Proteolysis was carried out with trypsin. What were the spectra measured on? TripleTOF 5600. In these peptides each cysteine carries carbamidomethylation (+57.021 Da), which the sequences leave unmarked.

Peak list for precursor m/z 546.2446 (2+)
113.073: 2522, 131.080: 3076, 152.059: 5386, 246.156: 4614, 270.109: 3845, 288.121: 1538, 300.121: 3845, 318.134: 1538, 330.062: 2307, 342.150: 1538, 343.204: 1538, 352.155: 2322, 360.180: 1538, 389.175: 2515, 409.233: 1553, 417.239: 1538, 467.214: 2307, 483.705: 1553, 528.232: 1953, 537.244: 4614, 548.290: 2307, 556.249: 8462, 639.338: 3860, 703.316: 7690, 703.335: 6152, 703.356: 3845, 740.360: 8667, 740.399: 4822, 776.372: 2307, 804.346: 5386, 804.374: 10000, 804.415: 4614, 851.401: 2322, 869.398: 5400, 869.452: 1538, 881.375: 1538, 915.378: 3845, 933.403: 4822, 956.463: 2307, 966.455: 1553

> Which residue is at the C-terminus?
Arginine (R)

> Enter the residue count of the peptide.
Length: 9 residues.

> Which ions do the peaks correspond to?
246.16 [y2 +AR]; 556.25 [y4 +M[Oxidation]Y]; 703.32 [y5 +F]; 804.37 [y6 +T]; 933.40 [y7 +E]; 467.21 [y7²⁺]; 288.12 [b3 +ASE]; 270.11 [b3-H2O]; 131.08 [a2]; 537.24 [prec-H2O²⁺]

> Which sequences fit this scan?
#1 ASETFM[Oxidation]YAR - 0.99

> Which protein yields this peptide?
Thiosulfate sulfurtransferase YnjE (ynjE, P78067), residues 391 to 399.

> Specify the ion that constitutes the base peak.
Ion y6 is the peak at m/z 804.374: the last 6 residues (TFMYAR), charge 1+.